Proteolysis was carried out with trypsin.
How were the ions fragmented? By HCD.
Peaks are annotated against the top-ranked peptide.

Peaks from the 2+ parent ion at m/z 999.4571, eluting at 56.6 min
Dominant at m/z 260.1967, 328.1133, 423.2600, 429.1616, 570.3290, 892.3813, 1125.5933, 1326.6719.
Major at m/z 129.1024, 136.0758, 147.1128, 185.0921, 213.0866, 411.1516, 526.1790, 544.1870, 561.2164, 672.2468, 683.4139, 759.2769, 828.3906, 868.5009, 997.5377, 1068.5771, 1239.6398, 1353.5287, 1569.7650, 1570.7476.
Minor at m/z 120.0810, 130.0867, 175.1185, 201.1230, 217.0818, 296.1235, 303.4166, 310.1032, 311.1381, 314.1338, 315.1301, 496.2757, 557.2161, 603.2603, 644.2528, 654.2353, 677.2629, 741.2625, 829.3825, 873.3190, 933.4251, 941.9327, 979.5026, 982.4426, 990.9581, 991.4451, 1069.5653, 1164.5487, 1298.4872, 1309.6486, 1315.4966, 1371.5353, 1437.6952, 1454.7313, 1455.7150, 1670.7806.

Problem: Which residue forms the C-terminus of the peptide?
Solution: That is lysine (K).

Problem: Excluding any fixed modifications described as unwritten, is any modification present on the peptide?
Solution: Modifications to report: none.

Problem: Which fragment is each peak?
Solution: 147.1128 (y1 +K) | 260.1967 (y2 +L) | 423.2600 (y3 +Y) | 570.3290 (y4 +F) | 683.4139 (y5 +I) | 868.5009 (y7 +GQ) | 997.5377 (y8 +E) | 1068.5771 (y9 +A) | 1125.5933 (y10 +G) | 1239.6398 (y11 +N) | 1326.6719 (y12 +S) | 1454.7313 (y13 +Q) | 1569.7650 (y14 +D) | 1670.7806 (y15 +T) | 941.9327 (y17 2+ +PD) | 213.0866 (b2 +DP) | 328.1133 (b3 +D) | 429.1616 (b4 +T) | 544.1870 (b5 +D) | 672.2468 (b6 +Q) | 759.2769 (b7 +S) | 873.3190 (b8 +N) | 1315.4966 (b13) | 129.1024 (y1-H2O) | 130.0867 (y1-NH3) | 1309.6486 (y12-NH3) | 1437.6952 (y13-NH3) | 933.4251 (y17-NH3 2+) | 310.1032 (b3-H2O) | 411.1516 (b4-H2O) | 526.1790 (b5-H2O) | 654.2353 (b6-H2O) | 741.2625 (b7-H2O) | 1298.4872 (b13-NH3) | 185.0921 (a2) | 644.2528 (a6) | 990.9581 (precursor-NH3 2+) | 217.0818 (DT internal) | 296.1235 (PDT-H2O internal) | 311.1381 (FY internal) | 314.1338 (PDT internal) | 315.1301 (EGQ internal) | 557.2161 (PDTDQ internal) | 120.0810 (Imm-F) | 136.0758 (Imm-Y)

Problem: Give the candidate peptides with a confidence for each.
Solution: DPDTDQSNGAEGQIFYLK (99%)

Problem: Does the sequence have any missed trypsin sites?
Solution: Missed sites: 0.